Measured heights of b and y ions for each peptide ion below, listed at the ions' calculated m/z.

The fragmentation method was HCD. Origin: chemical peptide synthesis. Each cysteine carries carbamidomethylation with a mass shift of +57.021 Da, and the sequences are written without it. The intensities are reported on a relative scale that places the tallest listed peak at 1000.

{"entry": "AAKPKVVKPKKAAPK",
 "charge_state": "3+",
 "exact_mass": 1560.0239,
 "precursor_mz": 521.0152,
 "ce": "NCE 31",
 "msms": [[143.081, 208, "b2"], [147.113, 500, "y1"], [244.166, 83, "y2"], [434.292, 292, "y8^2"], [460.308, 125, "b9^2"], [496.324, 42, "b5"], [514.335, 208, "y5"], [524.355, 250, "b10^2"], [588.403, 125, "b11^2"], [595.393, 83, "b6"], [597.408, 750, "y11^2"], [642.430, 167, "y6"], [645.935, 167, "y12^2"], [694.461, 83, "b7"], [707.966, 791, "b14^2"], [709.982, 1000, "y13^2"], [867.577, 167, "y8"], [1047.704, 83, "b10"]]}

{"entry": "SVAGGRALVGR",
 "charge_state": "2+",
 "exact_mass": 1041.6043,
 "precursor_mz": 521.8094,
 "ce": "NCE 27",
 "msms": [[175.119, 703, "y1"], [187.108, 1000, "b2"], [232.140, 242, "y2"], [258.145, 264, "b3"], [331.209, 132, "y3"], [393.241, 66, "y8^2"], [428.759, 198, "y9^2"], [444.293, 99, "y4"], [478.293, 44, "y10^2"], [515.330, 308, "y5"], [528.289, 187, "b6"], [599.326, 66, "b7"], [712.410, 154, "b8"], [856.511, 66, "y9"], [868.500, 472, "b10"]]}

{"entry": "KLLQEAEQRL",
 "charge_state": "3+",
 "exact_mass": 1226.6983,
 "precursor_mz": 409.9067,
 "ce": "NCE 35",
 "msms": [[132.102, 190, "y1"], [242.186, 100, "b2"], [288.203, 170, "y2"], [306.689, 20, "b5^2"], [308.674, 30, "y5^2"], [355.270, 290, "b3"], [416.262, 930, "y3"], [483.329, 160, "b4"], [545.304, 1000, "y4"], [612.372, 240, "b5"], [616.341, 460, "y5"], [683.409, 40, "b6"], [745.384, 100, "y6"]]}

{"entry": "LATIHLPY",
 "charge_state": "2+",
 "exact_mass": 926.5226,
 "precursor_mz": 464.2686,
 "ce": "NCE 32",
 "msms": [[182.081, 120, "y1"], [185.128, 400, "b2"], [268.663, 30, "b5^2"], [279.134, 1000, "y2"], [286.176, 70, "b3"], [392.218, 300, "y3"], [529.277, 110, "y4"], [536.319, 810, "b5"], [649.403, 120, "b6"], [743.409, 100, "y6"], [814.446, 100, "y7"]]}

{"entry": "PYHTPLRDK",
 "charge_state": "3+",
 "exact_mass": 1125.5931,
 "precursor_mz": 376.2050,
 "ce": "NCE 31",
 "msms": [[147.113, 50, "y1"], [199.595, 100, "b3^2"], [250.119, 30, "b4^2"], [261.123, 40, "b2"], [262.140, 30, "y2"], [314.692, 170, "y5^2"], [365.216, 40, "y6^2"], [398.182, 250, "b3"], [418.241, 80, "y3"], [433.746, 80, "y7^2"], [499.230, 20, "b4"], [515.277, 30, "y8^2"], [531.325, 200, "y4"], [628.378, 1000, "y5"], [729.425, 330, "y6"]]}

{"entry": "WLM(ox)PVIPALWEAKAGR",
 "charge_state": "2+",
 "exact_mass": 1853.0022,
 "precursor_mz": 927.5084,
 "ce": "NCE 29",
 "msms": [[175.119, 20, "y1"], [232.140, 20, "y2"], [300.171, 170, "b2"], [303.178, 30, "y3"], [447.206, 330, "b3"], [502.310, 40, "y5"], [549.806, 50, "y10^2"], [606.348, 30, "y11^2"], [631.352, 30, "y6"], [643.327, 90, "b5"], [704.409, 100, "y13^2"], [756.411, 100, "b6"], [777.927, 220, "y14^2"], [817.432, 40, "y7"], [924.501, 20, "b8"], [930.516, 20, "y8"], [1001.553, 40, "y9"], [1037.585, 20, "b9"], [1098.605, 1000, "y10"], [1211.690, 170, "y11"], [1310.758, 40, "y12"], [1407.811, 930, "y13"], [1554.846, 40, "y14"]]}

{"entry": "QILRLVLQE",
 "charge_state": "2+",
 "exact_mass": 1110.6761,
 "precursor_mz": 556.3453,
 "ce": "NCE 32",
 "msms": [[148.060, 350, "y1"], [242.150, 390, "b2"], [276.119, 290, "y2"], [389.203, 150, "y3"], [723.488, 570, "b6"], [836.572, 1000, "b7"], [870.541, 590, "y7"], [964.630, 280, "b8"]]}

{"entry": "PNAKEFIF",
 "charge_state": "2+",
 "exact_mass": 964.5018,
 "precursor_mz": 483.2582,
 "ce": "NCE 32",
 "msms": [[166.086, 1000, "y1"], [212.103, 240, "b2"], [279.170, 80, "y2"], [283.140, 140, "b3"], [344.177, 130, "b6^2"], [377.710, 50, "y6^2"], [400.719, 40, "b7^2"], [411.235, 100, "b4"], [540.278, 110, "b5"], [683.376, 40, "y5"], [687.346, 350, "b6"], [754.413, 60, "y6"], [800.430, 110, "b7"], [868.456, 80, "y7"]]}

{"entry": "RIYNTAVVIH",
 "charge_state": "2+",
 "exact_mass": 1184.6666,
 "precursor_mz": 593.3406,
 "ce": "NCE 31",
 "msms": [[156.077, 1000, "y1"], [269.161, 339, "y2"], [360.195, 68, "b6^2"], [368.229, 68, "y3"], [409.730, 119, "b7^2"], [459.264, 51, "b8^2"], [648.346, 17, "b5"], [719.383, 119, "b6"], [818.452, 271, "b7"], [917.520, 475, "b8"], [1030.604, 525, "b9"]]}

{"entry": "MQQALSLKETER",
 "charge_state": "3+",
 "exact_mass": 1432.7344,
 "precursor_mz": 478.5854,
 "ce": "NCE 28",
 "msms": [[175.119, 138, "y1"], [260.106, 255, "b2"], [304.162, 21, "y2"], [331.677, 32, "y5^2"], [388.165, 43, "b3"], [388.219, 32, "y6^2"], [405.209, 43, "y3"], [431.735, 138, "y7^2"], [459.202, 21, "b4"], [488.277, 138, "y8^2"], [523.796, 670, "y9^2"], [534.252, 138, "y4"], [587.825, 1000, "y10^2"], [651.854, 447, "y11^2"], [659.318, 21, "b6"], [662.347, 149, "y5"], [775.431, 43, "y6"], [862.463, 117, "y7"], [975.547, 43, "y8"], [1046.584, 32, "y9"]]}

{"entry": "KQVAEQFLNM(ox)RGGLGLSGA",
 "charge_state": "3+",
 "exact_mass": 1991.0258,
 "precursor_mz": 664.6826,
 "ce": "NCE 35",
 "msms": [[147.076, 1000, "y2"], [234.108, 670, "y3"], [257.161, 110, "b2"], [278.658, 20, "b5^2"], [342.687, 30, "b6^2"], [347.193, 30, "y4"], [356.229, 210, "b3"], [394.225, 10, "y9^2"], [404.214, 30, "y5"], [416.222, 20, "b7^2"], [427.266, 110, "b4"], [556.309, 130, "b5"], [681.353, 40, "b11^2"], [684.367, 240, "b6"], [709.864, 30, "b12^2"], [738.375, 210, "b13^2"], [787.442, 70, "y9"], [794.917, 120, "b14^2"], [823.428, 610, "b15^2"], [831.436, 210, "b7"], [879.970, 140, "b16^2"], [923.486, 70, "b17^2"], [932.473, 20, "y18^2"], [944.520, 50, "b8"], [1048.520, 50, "y11"], [1161.604, 20, "y12"]]}

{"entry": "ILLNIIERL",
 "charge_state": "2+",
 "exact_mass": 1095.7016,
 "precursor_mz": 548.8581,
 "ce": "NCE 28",
 "msms": [[132.102, 20, "y1"], [227.175, 590, "b2"], [288.203, 50, "y2"], [340.259, 80, "b3"], [417.246, 140, "y3"], [435.774, 90, "y7^2"], [454.302, 110, "b4"], [483.311, 70, "b8^2"], [492.316, 40, "y8^2"], [530.330, 430, "y4"], [567.386, 50, "b5"], [643.414, 230, "y5"], [757.457, 640, "y6"], [870.541, 1000, "y7"], [965.614, 10, "b8"], [983.625, 160, "y8"]]}